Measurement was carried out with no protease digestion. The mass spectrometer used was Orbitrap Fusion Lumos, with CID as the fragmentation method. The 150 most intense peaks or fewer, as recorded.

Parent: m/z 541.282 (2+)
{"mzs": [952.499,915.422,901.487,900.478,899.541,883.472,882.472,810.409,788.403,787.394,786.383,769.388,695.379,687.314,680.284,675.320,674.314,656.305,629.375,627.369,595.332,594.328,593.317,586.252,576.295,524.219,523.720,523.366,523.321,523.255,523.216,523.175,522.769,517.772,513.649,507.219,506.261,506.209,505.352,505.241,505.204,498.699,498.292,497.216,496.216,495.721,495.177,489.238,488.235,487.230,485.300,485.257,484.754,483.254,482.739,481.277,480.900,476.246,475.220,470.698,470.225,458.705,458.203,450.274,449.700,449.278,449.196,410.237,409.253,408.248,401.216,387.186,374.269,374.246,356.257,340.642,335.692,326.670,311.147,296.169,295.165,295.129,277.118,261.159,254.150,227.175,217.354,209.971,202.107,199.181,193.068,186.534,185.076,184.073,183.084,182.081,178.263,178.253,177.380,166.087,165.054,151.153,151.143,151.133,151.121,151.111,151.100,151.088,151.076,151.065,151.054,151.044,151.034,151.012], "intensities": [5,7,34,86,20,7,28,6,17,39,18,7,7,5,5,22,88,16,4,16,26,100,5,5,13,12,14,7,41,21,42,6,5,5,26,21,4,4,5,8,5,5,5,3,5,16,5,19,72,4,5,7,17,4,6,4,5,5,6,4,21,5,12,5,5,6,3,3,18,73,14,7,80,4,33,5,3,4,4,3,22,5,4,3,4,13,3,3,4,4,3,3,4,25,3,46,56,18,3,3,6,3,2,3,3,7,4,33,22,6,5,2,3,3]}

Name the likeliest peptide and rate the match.
GTIDTWLLY
Probability correct: 99%

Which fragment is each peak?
{"594.328": "y4+", "674.314": "b6+", "900.478": "b8+", "408.248": "y3+", "488.235": "b5+", "182.081": "y1+", "787.394": "b7+", "901.487": "b8+ 13C", "882.472": "b8-H2O+", "595.332": "y4+ 13C", "675.320": "b6+ 13C", "295.165": "y2+", "470.225": "b5-H2O+", "489.238": "b5+ 13C", "409.253": "y3+ 13C", "788.403": "b7+ 13C", "656.305": "b6-H2O+", "401.216": "internal TWL", "227.175": "internal LL", "387.186": "b4+", "695.379": "y5+", "769.388": "b7-H2O+", "883.472": "b8-H2O+ 13C", "810.409": "y6+", "199.181": "internal LL-CO", "254.150": "b3-H2O+", "296.169": "y2+ 13C", "183.084": "y1+ 13C"}

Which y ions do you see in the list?
y1, y2, y3, y4, y5 and y6.

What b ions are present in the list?
b4, b5, b6, b7 and b8.

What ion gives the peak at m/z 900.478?
The peak at m/z 900.478 comes from b8+, that is, the first 8 residues (GTIDTWLL), charge 1+.

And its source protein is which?
Glycerol kinase 5 (GK5, Q6ZS86), residues 194 to 202.